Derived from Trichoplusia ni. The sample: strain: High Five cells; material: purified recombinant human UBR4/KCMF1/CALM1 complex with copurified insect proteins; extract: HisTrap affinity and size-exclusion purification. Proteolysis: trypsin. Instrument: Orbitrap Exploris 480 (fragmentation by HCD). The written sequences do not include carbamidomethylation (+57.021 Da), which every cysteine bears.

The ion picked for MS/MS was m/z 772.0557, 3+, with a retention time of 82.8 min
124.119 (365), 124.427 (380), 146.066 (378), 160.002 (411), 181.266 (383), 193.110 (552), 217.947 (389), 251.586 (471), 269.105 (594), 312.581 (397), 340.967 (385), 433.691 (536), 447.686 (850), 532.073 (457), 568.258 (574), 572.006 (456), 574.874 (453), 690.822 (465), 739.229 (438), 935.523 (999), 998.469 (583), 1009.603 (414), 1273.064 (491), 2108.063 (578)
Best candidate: HMLNNM(ox)HIQMLPLYSIQSK 0.60
Peaks accounted for: 935.52 y8; 447.69 b7++; 269.11 b2; 568.26 b9++